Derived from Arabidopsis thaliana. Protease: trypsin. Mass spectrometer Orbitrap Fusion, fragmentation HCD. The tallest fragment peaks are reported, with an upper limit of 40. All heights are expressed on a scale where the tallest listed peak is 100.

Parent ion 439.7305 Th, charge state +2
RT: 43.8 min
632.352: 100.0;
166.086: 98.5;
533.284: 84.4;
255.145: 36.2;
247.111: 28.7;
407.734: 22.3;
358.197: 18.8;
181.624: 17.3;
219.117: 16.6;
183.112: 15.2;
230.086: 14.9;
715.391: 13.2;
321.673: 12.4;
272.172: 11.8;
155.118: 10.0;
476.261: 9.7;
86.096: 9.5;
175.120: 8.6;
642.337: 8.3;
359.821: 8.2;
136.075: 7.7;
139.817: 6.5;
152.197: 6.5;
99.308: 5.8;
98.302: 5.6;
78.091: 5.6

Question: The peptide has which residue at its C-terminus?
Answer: Residue: arginine (R).

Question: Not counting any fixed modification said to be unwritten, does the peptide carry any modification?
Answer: Yes, it is modified: oxidation on M2.

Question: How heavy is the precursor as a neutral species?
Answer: 877.446 Da, found by subtracting 1.00728 from the m/z and multiplying the difference by 2.

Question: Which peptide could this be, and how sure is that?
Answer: VM(+15.99)VGGFPR (prob. 99%)

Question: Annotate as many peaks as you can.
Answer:
  175.120 y1
  183.112 b2-CH4SO
  219.117 a2
  247.111 b2
  255.145 y2-NH3
  272.172 y2
  407.734 parent-CH4SO++
  476.261 y4
  533.284 y5
  632.352 y6
  715.391 y7-CH4SO

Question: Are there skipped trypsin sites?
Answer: Count: 0.

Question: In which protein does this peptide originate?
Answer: Malate dehydrogenase 1, cytoplasmic (MDH1, P93819), residues 86 to 93 (shared; other genes: 6).

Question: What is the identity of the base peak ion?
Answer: Ion: y6. m/z: 632.352. Corresponds to the last 6 residues (VGGFPR), charge 1+.

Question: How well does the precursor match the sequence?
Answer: The error is -1.8 ppm, given a calculated m/z of 439.7313.